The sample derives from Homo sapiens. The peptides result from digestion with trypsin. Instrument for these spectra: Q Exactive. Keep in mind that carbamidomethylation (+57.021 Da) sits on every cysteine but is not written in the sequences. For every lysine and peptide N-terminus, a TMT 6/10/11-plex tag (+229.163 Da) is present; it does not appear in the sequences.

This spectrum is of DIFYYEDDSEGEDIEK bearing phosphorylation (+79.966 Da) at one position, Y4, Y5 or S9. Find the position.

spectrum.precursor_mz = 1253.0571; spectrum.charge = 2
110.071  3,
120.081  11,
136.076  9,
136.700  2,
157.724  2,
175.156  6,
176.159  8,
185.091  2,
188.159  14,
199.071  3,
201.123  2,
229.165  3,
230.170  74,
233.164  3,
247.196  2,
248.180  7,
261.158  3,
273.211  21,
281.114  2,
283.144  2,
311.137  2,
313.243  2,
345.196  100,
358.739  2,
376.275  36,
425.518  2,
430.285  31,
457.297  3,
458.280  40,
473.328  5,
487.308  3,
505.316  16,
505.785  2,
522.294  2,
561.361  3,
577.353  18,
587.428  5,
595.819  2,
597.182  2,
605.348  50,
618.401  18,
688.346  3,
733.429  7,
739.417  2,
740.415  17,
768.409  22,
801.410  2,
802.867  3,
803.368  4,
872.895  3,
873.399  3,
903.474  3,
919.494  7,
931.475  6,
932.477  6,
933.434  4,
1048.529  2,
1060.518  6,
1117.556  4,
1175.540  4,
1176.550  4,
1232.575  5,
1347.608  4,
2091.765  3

The modification resides on S9; written in full, DIFYYEDDS[Phospho]EGEDIEK. Agreement with b5 at 931.475, b6 at 1060.518 and b7 at 1175.540 is found for S9 but not for Y5. S9, not Y4, is consistent with b4 at 768.409, b5 at 931.475 and b6 at 1060.518.

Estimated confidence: near certain
Peaks accounted for:
mz,ion
376.275,y1
505.316,y2
618.401,y3
733.429,y4
919.494,y6
1048.529,y7
345.196,b1
458.280,b2
605.348,b3
768.409,b4
931.475,b5
1060.518,b6
1175.540,b7
487.308,y2-H2O
1117.556,y8-H3PO4
1232.575,y9-H3PO4
1347.608,y10-H3PO4
430.285,a2
577.353,a3
740.415,a4
903.474,a5
233.164,internal IF-CO
261.158,internal IF
283.144,internal FY-CO
311.137,internal FY
120.081,F immonium
136.076,Y immonium
230.170,whole tag
932.477,b5 iso1
1176.550,b7 iso1